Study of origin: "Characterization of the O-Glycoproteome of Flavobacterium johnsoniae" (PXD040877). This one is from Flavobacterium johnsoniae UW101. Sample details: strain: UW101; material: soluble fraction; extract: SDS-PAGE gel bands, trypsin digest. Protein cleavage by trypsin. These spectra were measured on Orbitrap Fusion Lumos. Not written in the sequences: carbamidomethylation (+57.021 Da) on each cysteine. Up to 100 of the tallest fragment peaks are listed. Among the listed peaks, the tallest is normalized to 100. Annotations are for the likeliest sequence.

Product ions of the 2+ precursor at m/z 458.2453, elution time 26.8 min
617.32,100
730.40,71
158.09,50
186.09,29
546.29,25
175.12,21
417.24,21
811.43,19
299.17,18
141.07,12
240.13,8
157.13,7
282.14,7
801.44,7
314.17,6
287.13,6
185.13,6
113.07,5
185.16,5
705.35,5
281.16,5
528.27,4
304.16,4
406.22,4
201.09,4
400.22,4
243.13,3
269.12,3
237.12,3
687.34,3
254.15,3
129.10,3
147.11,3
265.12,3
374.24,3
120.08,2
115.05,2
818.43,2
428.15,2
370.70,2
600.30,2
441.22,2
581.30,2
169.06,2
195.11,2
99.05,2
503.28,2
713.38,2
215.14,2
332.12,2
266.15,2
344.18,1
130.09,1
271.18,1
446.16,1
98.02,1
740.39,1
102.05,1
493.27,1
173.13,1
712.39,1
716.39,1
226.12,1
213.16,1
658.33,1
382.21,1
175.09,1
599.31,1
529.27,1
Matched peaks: 175.12 is y1 | 304.16 is y2 | 417.24 is y3 | 546.29 is y4 | 617.32 is y5 | 730.40 is y6 | 801.44 is y7 | 186.09 is b2 | 299.17 is b3 | 287.13 is y2-NH3 | 400.22 is y3-NH3 | 528.27 is y4-H2O | 599.31 is y5-H2O | 600.30 is y5-NH3 | 712.39 is y6-H2O | 713.38 is y6-NH3 | 169.06 is b2-NH3 | 281.16 is b3-H2O | 282.14 is b3-NH3 | 158.09 is a2 | 271.18 is a3 | 157.13 is int(AL-CO) | 185.13 is int(AL) | 201.09 is int(AE) | 215.14 is int(EI-CO) | 243.13 is int(EI) | 314.17 is int(LAE) | 102.05 is imm E
Top candidate: NALAEIER
Probability correct: 99%
Alternatives: none found
PTMs: none; Formula: C38H66N12O14; Precursor mass error: -6.7 ppm; Share of listed intensity explained: 77%; Bonds covered: 7 of 7; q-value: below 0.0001; Species: Flavobacterium johnsoniae; Precursor neutral mass: 914.476 Da